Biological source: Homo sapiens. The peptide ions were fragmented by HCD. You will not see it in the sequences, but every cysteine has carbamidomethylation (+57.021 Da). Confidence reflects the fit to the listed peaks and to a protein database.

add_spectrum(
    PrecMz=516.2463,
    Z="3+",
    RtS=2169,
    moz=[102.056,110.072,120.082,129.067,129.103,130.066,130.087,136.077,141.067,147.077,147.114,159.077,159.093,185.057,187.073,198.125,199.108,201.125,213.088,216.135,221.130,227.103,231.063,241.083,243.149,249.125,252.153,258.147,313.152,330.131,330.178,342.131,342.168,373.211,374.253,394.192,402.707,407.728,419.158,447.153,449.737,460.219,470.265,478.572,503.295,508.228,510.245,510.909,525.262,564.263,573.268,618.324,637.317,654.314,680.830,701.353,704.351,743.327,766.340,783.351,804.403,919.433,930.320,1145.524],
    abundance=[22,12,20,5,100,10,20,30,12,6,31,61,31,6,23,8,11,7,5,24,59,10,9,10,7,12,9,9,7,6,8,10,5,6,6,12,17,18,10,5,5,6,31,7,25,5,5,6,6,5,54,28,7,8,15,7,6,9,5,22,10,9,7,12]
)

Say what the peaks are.
147.114: y1 +K; 374.253: y3 +RA; 503.295: y4 +E; 252.153: y4++; 618.324: y5 +D; 804.403: y6 +W; 402.707: y6++; 919.433: y7 +D; 460.219: y7++; 1145.524: y9 +PE; 573.268: y9++; 637.317: y10++ +K; 680.830: y11++ +S; 187.073: b2 +DA; 743.327: b7; 129.103: y1-H2O; 130.087: y1-NH3; 201.125: y2-NH3; 243.149: y4-H2O++; 394.192: y6-NH3++; 564.263: y9-H2O++; 159.077: a2; 510.245: prec-H2O+++; 198.125: internal SK-H2O; 199.108: internal PE-CO; 216.135: internal SK; 227.103: internal PE; 342.131: internal PED; 102.056: imm E; 159.093: imm W

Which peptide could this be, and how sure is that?
DASKPEDWDERAK - very high, 99%

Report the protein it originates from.
Calreticulin (CALR, P27797), residues 212 to 224.

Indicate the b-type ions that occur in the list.
b2 and b7.